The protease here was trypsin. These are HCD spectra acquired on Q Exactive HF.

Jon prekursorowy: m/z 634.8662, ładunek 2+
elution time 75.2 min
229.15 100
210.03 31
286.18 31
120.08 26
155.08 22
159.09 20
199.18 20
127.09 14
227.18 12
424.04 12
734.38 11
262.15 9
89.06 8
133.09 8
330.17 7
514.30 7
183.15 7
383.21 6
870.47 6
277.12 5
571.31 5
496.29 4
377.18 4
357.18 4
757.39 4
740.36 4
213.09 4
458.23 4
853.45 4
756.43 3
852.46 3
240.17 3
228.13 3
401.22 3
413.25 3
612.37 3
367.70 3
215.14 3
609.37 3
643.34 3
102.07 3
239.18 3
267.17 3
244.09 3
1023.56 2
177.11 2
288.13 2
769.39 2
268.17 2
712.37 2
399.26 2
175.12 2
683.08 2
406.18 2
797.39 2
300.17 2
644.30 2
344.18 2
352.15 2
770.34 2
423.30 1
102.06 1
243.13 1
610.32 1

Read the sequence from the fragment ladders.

Precursor m/z 634.8662 at 2+ works out to 1267.718 Da neutral mass.

y series, reading in from the C-terminus, initial value water plus a proton (19.018):
y2 229.15: +210.13 = a gap (could be L/I + P, in either order)
y3 286.18: +57.03 = G
y4 399.26: +113.08 = L/I
Interval from the last y ion to the full peptide (MH+): 869.47 = a gap (residues unknown)

b-ion ladder, read starting at the N-terminus, from a single proton (1.007):
b2 227.18: +226.17 = a gap consistent with L/I + L/I
b3 413.25: +186.07 = W
b4 514.30: +101.05 = T
b6 756.43: +242.13 = a gap (could be E + L/I, or K + N, in either order)
b7 870.47: +114.04 = N

What the steps support is [226.17 Da]WT[242.13 Da]NLG[210.13 Da]; they leave the rest open. L is written for L/I.

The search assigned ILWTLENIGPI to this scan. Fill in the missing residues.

Gap 226.17 -> IL (226.168)
Gap 242.13 -> LE (242.127)
Gap 210.13 -> PI (210.137)
Peptide mass: 1267.718 Da (calculated).

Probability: 99%
Fragment ions:
ion	m/z
imm. E	102.06
internal GP-28	127.09
internal GP	155.08
imm. W	159.09
a2	199.18
internal TL	215.14
b2	227.18
internal NI	228.13
y2	229.15
internal LE	243.13
internal EN	244.09
y3-18	268.17
y3	286.18
internal WT	288.13
internal LW	300.17
internal TLE	344.18
internal LEN	357.18
internal LWT-18	383.21
y4	399.26
internal LWT	401.22
b3	413.25
internal TLEN	458.23
b4-18	496.29
b4	514.30
b5-18	609.37
b6	756.43
b7-18	852.46
b7-17	853.45
b7	870.47
b9-17	1023.56